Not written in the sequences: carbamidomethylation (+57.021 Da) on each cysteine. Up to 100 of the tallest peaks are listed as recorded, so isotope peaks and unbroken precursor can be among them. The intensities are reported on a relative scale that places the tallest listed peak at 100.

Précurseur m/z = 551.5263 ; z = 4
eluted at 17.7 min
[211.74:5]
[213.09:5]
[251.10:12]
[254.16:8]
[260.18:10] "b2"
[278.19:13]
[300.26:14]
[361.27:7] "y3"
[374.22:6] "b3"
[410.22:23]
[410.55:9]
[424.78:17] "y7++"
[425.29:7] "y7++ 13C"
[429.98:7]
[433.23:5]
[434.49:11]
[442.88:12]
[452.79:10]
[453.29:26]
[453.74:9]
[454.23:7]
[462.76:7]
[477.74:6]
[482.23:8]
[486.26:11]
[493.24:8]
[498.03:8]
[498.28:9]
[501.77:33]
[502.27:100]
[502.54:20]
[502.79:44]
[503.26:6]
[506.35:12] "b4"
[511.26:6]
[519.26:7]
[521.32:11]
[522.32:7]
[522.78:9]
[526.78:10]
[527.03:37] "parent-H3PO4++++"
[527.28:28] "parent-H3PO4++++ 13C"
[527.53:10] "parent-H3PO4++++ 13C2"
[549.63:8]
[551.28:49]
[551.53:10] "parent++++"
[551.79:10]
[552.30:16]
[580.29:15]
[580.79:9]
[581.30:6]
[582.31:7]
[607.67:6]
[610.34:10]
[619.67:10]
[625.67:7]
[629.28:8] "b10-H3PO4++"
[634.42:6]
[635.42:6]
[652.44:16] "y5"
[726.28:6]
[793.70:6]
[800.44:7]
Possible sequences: {"R[+6.0201]PNK[+4.0251]QEES[+79.9663]ES[+79.9663]PVER[+6.0201]PLK[+4.0251]": "toss-up"}
Neutral mass: 2202.076 Da

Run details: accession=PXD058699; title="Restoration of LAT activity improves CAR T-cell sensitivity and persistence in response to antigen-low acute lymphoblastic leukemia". The sample comes from Homo sapiens. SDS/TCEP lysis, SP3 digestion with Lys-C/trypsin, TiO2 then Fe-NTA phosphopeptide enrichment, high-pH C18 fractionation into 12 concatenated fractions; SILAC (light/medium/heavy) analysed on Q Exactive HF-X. The sample: strain: Jurkat (CD22BBz CAR clone) co-incubated with NALM6; material: cells; time: 15 min co-incubation; extract: phosphopeptides (TiO2 and Fe-NTA enrichment); fraction: high pH fraction 5. Proteolysis was carried out with trypsin. Fragmentation: HCD; instrument: Q Exactive HF-X.